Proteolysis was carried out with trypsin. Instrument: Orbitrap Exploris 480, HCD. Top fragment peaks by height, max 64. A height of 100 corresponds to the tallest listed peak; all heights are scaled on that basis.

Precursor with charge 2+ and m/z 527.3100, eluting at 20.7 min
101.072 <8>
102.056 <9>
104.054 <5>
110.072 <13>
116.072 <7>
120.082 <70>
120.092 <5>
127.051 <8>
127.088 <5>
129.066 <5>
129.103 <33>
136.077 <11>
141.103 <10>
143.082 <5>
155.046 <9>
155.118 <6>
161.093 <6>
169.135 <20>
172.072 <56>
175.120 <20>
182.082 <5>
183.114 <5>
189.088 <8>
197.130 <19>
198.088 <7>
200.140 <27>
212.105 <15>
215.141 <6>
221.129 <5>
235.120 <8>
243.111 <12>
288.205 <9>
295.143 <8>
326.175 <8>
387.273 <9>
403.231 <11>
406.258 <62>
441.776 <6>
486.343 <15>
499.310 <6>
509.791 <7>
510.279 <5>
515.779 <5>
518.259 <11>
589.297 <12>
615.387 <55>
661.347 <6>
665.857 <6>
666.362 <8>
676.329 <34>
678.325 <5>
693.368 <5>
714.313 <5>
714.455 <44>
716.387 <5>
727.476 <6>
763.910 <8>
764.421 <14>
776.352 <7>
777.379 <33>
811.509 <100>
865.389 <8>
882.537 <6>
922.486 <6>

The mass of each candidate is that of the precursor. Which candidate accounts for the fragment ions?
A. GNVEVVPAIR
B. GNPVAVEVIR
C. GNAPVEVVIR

GNAPVEVVIR, labeled C. The b and y ions that match come to 5 for A, 7 for B and 12 for C.

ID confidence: secure
Interpreted peaks: 811.509 is y7 | 406.258 is y7^2 | 172.072 is b2 | 615.387 is y5 | 714.455 is y6 | 169.135 is int. PV-CO | 175.120 is y1 | 197.130 is int. PV | 486.343 is y4 | 243.111 is b3 | 155.046 is b2-NH3 | 288.205 is y2 | 102.056 is E immonium | 387.273 is y3 | 326.175 is int. PVE | 441.776 is y8^2 | 882.537 is y8